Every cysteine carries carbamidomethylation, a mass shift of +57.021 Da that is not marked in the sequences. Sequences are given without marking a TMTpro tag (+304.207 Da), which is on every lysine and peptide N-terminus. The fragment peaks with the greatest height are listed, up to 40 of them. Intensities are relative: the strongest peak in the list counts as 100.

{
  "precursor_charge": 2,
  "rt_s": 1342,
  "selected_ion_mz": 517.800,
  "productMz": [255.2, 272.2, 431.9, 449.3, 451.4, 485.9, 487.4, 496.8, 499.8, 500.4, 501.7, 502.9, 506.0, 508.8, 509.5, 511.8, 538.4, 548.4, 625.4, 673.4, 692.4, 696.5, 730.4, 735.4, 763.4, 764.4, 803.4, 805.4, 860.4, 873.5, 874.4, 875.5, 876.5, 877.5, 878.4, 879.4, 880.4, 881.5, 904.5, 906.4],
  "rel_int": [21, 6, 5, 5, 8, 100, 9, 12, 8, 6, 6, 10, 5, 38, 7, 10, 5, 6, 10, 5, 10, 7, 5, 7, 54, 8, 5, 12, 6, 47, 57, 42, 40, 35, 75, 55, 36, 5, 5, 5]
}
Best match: GSVSGAPR [99%]
Molecular formula: C37[13C]7H76N12[15N]2O14
Monoisotopic mass: 1033.5841 Da
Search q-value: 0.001
Taxon: Rattus norvegicus
Residues the ladder does not order: S4-G5
Labelled peaks: 255.2 = y(2)-NH3, 272.2 = y(2), 449.3 = b(2), 487.4 = y(5), 508.8 = parent-H2O++, 548.4 = b(3), 673.4 = y(7), 692.4 = b(5), 735.4 = a(6), 763.4 = b(6), 764.4 = b(6) iso1, 860.4 = b(7)

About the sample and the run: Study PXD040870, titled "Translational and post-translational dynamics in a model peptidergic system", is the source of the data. Sample species: Rattus norvegicus. The sample: strain: Sprague Dawley; material: supraoptic nucleus (neuronal cell bodies); group: treatments mixed within TMT plex: control and 48 h water deprivation; fraction: 13. Proteolytic enzyme: trypsin. Fragment spectra were generated by CID and measured on Orbitrap Fusion Lumos. Fragment tolerance: 0.5 m/z.